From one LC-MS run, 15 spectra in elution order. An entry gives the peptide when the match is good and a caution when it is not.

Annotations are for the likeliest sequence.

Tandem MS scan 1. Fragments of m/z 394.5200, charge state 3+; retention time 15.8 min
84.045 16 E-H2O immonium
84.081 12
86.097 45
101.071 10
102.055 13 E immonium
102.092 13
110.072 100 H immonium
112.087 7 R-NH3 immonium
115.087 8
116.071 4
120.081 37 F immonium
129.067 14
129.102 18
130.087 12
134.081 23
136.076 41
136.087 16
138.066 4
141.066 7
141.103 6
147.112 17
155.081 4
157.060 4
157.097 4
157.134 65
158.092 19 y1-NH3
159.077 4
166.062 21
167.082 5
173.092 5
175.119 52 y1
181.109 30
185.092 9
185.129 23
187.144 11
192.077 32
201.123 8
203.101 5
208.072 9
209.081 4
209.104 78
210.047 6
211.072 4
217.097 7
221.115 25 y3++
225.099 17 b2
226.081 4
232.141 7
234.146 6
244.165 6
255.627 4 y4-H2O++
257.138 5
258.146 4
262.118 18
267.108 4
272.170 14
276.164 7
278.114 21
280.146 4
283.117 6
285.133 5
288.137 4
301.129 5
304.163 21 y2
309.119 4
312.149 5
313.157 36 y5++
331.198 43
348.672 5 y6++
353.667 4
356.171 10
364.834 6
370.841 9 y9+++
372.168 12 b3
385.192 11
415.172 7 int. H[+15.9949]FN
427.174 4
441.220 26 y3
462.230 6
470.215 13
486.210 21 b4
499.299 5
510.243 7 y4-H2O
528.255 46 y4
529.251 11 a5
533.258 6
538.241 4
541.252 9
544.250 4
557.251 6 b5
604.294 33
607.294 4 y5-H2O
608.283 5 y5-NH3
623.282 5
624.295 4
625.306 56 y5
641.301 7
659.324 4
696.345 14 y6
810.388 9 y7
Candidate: AH[+15.9949]FNAPSHER (prob. 70%); else another sequence or form (prob. 30%)
Observed mass: 1180.538 Da

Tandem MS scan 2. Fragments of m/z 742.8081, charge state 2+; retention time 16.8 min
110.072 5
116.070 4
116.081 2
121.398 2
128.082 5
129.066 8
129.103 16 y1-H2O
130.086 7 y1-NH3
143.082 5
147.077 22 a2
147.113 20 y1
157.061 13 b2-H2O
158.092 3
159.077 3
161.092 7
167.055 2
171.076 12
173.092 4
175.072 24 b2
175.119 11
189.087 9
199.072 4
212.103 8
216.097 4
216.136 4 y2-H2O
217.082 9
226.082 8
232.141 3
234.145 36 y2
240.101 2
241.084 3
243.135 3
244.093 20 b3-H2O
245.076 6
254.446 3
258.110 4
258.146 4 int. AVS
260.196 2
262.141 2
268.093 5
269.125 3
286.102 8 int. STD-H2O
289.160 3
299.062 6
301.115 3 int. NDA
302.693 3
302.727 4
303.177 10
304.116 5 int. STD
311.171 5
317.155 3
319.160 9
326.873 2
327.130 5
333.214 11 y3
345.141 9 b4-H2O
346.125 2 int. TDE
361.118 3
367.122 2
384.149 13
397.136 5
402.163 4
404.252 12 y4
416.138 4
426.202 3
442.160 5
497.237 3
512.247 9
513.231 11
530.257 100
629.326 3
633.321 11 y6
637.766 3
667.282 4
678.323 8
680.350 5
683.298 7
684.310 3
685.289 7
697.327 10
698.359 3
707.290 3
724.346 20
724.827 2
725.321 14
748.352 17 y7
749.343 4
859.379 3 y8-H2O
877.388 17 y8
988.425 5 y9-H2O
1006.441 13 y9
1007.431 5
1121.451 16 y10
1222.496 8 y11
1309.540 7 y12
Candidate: SSSTDEEDNDAVSK at M+1 (prob. 99%)
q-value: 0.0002; Observed mass: 1483.602 Da (M+1 peak)

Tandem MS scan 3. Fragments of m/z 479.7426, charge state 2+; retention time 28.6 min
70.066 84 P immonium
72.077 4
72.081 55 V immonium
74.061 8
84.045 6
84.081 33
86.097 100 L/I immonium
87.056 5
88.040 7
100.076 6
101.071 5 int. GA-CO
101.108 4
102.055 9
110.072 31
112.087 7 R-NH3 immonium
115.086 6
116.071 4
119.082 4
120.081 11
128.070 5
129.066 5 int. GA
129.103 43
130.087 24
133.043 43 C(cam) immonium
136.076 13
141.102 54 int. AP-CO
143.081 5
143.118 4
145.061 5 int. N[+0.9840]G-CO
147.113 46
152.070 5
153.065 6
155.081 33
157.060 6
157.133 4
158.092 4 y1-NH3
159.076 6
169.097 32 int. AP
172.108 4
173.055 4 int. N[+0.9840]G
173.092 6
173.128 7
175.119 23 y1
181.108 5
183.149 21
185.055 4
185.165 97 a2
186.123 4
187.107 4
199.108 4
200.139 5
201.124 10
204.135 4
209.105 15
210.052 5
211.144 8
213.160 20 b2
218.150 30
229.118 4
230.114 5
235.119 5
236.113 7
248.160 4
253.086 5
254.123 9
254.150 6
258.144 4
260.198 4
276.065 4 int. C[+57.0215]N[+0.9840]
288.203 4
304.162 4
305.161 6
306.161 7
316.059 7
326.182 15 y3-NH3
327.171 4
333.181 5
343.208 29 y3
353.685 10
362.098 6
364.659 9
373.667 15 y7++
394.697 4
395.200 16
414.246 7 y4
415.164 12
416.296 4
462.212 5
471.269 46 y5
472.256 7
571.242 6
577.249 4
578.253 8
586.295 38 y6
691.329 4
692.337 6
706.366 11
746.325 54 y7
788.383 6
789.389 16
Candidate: LVC[+57.0215]N[+0.9840]GAPAR (prob. 99%)
Mass error: +0.5 ppm; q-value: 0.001; Observed mass: 957.471 Da

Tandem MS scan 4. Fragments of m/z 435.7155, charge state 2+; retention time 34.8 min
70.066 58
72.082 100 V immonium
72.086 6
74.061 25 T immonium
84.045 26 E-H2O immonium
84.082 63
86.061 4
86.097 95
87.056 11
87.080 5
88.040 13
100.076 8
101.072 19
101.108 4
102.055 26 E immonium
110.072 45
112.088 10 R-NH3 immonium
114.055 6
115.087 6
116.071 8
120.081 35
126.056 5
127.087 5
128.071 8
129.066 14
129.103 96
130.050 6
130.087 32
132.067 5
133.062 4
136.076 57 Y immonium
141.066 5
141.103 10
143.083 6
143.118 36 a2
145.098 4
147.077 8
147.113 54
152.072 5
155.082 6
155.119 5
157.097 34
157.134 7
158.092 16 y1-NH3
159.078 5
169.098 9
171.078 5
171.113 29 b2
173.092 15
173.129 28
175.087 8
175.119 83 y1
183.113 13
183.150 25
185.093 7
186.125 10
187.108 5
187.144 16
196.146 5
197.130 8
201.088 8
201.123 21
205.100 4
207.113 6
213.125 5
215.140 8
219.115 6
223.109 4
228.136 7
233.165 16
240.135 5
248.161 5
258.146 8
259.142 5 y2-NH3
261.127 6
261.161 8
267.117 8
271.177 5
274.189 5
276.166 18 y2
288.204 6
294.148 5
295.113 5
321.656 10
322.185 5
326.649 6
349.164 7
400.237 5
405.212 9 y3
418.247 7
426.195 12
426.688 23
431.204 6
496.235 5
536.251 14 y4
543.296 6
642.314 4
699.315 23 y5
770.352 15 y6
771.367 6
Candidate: VAYMETR at M+1 (prob. 99%)
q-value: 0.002; Observed mass: 869.416 Da (M+1 peak)

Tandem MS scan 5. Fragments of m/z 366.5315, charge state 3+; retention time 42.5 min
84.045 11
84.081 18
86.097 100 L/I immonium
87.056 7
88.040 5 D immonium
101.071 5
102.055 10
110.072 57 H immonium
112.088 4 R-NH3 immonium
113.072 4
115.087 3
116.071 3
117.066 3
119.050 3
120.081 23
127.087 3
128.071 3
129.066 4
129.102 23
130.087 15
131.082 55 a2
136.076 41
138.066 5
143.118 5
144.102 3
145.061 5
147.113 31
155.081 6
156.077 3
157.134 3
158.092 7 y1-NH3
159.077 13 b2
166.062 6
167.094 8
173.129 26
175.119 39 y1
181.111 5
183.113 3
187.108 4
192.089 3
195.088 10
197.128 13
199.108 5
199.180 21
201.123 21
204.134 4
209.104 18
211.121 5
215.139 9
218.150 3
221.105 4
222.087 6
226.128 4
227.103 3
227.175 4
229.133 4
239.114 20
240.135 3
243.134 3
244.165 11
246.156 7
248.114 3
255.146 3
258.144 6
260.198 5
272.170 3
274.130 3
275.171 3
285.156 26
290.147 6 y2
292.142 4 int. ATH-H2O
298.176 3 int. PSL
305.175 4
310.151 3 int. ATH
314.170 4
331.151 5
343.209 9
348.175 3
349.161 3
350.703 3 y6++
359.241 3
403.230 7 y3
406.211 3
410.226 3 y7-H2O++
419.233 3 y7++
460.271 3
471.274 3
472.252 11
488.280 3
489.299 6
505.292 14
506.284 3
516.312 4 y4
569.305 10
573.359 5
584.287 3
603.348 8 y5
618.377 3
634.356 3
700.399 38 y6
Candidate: SATHPSLLDR at M+1 (prob. 99%)
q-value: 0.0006; Observed mass: 1096.573 Da (M+1 peak)

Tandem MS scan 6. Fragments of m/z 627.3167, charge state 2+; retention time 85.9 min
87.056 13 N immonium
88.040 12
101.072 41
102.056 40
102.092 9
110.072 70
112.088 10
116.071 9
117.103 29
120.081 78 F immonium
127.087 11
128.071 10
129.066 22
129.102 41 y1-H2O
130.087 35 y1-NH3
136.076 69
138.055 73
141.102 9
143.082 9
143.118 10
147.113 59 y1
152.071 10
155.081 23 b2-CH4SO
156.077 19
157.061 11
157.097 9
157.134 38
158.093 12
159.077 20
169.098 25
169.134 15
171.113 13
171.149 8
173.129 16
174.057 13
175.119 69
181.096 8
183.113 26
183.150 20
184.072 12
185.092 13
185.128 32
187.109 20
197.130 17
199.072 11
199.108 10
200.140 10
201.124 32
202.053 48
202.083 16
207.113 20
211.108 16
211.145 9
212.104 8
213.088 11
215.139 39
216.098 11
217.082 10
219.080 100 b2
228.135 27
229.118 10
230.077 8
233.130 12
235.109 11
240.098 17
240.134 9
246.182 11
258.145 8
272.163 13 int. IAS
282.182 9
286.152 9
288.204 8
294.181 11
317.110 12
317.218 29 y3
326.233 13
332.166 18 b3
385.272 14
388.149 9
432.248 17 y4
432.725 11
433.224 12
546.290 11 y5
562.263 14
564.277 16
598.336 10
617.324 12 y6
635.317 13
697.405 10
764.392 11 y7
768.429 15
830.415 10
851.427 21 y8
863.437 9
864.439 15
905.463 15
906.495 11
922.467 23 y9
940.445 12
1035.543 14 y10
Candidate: AM[+15.9949]IASFANN[+0.9840]GLK (prob. 98%)
Mass error: +5.3 ppm; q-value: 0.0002; Observed mass: 1252.619 Da

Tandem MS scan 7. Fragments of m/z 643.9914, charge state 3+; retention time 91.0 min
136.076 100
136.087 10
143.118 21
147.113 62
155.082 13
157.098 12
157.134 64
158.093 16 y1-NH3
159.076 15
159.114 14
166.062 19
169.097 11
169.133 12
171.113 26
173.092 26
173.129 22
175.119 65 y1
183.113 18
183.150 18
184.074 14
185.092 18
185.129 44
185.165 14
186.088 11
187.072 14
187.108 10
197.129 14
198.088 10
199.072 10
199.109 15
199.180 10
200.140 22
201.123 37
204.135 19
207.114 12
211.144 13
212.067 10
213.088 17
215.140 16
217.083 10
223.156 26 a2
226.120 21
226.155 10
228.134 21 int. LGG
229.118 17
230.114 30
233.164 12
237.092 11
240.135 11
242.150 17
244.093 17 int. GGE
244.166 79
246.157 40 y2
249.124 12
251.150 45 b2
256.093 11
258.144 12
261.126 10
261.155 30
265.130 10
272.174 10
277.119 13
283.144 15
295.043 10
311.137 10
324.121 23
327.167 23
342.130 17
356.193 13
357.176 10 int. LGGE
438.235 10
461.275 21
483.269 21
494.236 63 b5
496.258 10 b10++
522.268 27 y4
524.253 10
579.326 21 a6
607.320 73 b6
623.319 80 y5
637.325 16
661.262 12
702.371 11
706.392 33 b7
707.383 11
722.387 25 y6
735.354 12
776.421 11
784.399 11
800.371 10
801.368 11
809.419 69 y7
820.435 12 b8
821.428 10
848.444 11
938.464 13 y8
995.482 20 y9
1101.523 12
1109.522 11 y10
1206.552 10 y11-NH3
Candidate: HLGGEIVNNGESVTFEAR at M+1 (prob. 99%)
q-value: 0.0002; Observed mass: 1928.952 Da (M+1 peak)

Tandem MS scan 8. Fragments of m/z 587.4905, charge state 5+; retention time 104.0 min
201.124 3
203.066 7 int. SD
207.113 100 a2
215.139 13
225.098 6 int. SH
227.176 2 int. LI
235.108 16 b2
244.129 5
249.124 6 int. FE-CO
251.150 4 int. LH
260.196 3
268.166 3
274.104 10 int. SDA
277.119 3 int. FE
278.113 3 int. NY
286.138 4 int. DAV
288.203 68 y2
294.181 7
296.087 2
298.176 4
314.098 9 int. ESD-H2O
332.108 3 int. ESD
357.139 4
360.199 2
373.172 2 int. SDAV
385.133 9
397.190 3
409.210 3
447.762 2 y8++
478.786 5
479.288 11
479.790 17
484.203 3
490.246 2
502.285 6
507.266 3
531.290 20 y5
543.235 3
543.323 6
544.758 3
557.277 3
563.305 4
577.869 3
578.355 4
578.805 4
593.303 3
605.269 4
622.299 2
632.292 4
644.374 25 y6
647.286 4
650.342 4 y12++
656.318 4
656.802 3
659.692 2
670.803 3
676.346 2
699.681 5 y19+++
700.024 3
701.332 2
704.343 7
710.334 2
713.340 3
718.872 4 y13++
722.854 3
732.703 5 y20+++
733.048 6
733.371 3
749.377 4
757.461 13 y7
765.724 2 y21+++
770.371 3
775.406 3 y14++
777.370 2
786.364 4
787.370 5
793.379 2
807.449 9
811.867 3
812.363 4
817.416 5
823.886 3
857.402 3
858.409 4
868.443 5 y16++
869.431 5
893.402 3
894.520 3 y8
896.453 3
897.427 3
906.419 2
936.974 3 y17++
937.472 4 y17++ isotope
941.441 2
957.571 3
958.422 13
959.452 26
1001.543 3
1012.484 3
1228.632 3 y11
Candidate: SFESDAVVSHHADLHAGNYHLIGADLR at M+2 (prob. 99%)
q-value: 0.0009; Observed mass: 2932.416 Da (M+2 peak)

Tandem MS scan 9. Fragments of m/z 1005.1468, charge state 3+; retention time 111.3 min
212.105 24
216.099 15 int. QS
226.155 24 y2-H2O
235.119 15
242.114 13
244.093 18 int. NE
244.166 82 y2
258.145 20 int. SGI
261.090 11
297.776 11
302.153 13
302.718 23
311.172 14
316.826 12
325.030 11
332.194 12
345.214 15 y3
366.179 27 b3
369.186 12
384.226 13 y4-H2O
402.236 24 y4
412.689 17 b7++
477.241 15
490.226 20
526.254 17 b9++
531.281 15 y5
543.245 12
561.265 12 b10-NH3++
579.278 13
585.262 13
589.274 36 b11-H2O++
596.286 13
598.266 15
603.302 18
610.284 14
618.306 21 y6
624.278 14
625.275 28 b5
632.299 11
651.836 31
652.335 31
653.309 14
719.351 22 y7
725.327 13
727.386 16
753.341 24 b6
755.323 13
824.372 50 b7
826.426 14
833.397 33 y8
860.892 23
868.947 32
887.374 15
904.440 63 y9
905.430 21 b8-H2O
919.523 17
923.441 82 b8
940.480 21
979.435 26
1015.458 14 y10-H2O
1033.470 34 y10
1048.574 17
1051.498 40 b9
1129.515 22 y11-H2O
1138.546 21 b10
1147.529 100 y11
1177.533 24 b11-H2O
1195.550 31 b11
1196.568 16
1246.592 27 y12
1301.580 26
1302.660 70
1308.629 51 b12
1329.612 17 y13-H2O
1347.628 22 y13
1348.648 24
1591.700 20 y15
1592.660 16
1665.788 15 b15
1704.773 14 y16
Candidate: EVHMQQAVQSGILDETVNEANTSEGTPK at M+1 (prob. 98%)
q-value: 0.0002; Observed mass: 3012.419 Da (M+1 peak)

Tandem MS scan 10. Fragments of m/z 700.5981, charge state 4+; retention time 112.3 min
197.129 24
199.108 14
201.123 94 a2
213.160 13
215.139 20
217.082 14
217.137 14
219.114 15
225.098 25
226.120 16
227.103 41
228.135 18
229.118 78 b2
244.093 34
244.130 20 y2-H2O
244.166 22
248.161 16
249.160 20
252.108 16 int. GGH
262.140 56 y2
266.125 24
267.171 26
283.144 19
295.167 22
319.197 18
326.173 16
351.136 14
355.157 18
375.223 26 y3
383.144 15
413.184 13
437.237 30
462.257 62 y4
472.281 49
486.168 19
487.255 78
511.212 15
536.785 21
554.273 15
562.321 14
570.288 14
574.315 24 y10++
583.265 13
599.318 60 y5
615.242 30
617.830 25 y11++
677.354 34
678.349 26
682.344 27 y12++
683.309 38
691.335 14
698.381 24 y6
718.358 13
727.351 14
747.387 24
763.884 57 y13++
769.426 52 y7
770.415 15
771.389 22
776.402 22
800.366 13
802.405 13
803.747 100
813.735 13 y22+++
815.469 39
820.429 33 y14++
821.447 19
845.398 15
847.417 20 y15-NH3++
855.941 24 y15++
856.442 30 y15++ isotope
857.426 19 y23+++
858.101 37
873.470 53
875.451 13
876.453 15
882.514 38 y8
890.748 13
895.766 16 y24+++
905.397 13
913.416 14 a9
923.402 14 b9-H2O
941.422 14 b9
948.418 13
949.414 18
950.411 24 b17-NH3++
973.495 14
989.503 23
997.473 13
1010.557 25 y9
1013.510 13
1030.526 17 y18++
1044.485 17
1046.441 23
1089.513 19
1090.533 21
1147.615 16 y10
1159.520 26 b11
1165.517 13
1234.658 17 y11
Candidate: LDMGGHQTTFALYESHQIAVHSIDK at M+1 (prob. 99%)
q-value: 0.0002; Observed mass: 2798.363 Da (M+1 peak)

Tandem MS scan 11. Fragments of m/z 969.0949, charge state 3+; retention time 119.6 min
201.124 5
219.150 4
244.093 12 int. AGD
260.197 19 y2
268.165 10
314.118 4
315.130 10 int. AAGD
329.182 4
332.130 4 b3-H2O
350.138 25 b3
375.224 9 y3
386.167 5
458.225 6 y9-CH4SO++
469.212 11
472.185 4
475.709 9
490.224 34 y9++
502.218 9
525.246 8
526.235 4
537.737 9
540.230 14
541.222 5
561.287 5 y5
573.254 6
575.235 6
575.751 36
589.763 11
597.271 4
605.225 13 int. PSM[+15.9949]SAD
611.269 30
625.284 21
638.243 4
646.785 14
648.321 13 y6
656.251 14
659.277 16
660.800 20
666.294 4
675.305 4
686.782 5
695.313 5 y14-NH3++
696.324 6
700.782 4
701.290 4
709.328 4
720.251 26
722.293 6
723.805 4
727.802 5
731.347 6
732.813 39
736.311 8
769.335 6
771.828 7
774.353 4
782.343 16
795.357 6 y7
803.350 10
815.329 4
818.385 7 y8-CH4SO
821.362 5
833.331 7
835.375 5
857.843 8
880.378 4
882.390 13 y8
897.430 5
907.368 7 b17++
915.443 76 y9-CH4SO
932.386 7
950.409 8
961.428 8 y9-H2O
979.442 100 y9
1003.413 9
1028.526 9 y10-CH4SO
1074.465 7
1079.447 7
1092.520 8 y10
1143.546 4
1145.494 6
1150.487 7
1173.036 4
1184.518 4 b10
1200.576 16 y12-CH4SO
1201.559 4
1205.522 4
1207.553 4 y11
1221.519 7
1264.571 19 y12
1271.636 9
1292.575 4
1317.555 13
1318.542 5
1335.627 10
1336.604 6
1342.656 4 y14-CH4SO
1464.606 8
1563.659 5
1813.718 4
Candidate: VC[+47.9847]VFGDQHHLDEAAAGDIPSM[+15.9949]SADDLK (prob. 85%); else another sequence or form (prob. 15%)
Mass error: +3.0 ppm; Observed mass: 2904.263 Da

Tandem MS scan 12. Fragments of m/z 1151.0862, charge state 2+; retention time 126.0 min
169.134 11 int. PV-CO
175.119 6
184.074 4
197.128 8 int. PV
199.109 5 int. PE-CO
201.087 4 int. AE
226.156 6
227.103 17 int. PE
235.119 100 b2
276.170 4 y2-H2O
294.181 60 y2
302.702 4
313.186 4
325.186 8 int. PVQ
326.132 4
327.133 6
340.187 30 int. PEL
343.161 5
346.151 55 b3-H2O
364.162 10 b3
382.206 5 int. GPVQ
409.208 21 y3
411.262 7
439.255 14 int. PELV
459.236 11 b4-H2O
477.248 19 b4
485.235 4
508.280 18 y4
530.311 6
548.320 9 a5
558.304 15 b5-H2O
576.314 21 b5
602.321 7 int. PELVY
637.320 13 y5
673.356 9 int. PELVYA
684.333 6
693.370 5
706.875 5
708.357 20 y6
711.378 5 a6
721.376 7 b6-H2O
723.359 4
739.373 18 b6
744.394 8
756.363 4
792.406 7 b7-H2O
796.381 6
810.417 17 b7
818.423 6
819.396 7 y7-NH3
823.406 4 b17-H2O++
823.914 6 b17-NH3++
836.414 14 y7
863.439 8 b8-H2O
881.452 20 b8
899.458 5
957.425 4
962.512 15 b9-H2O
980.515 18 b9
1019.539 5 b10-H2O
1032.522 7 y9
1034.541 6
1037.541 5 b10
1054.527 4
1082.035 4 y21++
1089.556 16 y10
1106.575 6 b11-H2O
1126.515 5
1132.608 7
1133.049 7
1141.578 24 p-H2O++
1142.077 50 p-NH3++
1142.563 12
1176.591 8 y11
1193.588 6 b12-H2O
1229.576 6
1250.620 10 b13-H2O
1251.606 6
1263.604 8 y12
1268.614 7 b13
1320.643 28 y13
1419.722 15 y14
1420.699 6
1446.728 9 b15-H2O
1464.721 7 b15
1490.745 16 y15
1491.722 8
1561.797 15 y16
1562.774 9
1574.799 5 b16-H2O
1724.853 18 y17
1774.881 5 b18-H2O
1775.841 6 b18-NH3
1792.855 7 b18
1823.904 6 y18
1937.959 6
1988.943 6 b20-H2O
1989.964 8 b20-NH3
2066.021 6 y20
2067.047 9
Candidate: HPELVYAAVGSSGPVQAEVDFK at M+1 (prob. 99%)
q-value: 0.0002; Observed mass: 2300.158 Da (M+1 peak)

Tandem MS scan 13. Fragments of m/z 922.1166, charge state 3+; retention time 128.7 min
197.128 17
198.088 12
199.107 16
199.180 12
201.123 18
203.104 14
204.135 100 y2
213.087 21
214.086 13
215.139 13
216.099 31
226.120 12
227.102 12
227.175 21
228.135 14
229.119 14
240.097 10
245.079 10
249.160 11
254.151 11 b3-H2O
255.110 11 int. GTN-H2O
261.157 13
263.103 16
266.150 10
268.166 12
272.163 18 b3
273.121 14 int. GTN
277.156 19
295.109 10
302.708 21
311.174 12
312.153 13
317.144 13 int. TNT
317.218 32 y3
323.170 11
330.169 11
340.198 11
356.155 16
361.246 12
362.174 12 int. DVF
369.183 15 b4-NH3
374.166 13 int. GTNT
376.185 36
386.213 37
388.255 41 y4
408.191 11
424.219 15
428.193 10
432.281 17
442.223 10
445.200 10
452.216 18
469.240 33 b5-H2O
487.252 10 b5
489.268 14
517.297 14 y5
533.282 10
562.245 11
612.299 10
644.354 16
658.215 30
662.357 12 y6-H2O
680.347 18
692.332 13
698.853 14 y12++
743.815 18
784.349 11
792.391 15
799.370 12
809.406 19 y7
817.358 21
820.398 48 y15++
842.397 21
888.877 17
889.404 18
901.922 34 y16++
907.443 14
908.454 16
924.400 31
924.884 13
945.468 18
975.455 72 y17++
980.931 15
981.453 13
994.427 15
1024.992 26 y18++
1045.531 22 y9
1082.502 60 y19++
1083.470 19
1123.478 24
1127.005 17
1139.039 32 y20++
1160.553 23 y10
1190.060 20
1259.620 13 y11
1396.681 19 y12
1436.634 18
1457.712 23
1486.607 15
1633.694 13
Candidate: LGTNTLDVFYGGEHVDHVEYEAIGK at M+1 (prob. 99%)
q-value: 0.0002; Observed mass: 2763.328 Da (M+1 peak)

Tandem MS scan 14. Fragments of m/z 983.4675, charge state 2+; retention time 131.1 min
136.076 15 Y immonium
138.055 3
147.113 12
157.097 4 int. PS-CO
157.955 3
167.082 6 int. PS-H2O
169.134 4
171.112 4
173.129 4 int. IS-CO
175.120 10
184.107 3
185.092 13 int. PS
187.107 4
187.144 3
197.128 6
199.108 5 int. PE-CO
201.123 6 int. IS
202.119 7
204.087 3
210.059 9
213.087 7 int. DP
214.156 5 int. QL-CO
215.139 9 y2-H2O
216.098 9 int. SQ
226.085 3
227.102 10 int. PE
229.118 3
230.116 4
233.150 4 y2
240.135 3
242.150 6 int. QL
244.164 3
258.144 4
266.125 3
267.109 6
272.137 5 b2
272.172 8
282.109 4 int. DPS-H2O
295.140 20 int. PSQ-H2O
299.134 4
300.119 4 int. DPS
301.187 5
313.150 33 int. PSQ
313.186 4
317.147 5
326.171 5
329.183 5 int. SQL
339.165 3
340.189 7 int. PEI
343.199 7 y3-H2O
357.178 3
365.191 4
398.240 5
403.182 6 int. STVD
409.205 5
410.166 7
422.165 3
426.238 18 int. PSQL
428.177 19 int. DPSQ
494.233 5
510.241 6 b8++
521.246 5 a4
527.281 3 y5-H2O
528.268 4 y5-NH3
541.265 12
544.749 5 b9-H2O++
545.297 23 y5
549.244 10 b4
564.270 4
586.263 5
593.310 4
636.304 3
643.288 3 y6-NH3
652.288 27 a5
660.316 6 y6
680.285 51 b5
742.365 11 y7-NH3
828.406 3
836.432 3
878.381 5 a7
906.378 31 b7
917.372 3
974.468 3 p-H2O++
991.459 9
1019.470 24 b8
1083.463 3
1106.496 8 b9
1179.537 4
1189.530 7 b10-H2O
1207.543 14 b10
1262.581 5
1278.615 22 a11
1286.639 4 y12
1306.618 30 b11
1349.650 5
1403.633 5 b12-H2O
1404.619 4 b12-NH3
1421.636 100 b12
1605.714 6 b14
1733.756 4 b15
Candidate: RDNYMPEISTVDPSQLT (prob. 99%)
Mass error: +2.8 ppm; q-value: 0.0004; Observed mass: 1964.920 Da; Cleavage: one end was not made by the enzyme

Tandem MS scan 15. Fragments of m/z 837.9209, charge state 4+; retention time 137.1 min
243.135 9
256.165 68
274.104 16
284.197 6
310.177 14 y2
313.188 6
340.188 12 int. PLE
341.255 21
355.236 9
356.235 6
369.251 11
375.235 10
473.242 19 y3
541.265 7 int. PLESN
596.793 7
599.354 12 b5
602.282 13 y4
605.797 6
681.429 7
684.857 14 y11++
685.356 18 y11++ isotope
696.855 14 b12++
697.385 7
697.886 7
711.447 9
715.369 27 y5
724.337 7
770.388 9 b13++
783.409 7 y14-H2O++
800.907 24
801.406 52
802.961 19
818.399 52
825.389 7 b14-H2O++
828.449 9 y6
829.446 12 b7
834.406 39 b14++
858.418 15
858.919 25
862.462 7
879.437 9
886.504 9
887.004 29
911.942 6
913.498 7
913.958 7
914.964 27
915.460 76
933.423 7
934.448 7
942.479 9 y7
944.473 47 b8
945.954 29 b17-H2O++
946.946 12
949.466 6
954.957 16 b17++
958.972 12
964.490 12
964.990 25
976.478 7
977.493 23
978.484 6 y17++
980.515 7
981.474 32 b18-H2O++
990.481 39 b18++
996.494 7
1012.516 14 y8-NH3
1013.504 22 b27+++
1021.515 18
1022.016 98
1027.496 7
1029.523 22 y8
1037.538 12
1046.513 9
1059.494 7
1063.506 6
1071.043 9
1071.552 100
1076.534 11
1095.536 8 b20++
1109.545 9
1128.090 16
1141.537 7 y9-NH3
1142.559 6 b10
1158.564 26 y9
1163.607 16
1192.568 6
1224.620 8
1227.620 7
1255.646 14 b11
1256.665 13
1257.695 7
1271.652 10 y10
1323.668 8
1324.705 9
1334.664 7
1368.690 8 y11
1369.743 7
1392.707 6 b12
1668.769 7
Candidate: LRLTDETDPTIHM[+15.9949]QPGSAPLESNLLEYYK at M+1 (prob. 98%)
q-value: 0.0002; Observed mass: 3347.654 Da (M+1 peak)

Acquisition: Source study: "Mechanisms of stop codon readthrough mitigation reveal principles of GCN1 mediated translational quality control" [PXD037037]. The study covers Caenorhabditis elegans and Homo sapiens. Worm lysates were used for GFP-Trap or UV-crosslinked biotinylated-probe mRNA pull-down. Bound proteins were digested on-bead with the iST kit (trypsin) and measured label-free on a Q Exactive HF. Digestion enzyme: trypsin. The measurements used Q Exactive HF as the mass spectrometer and HCD for fragmentation.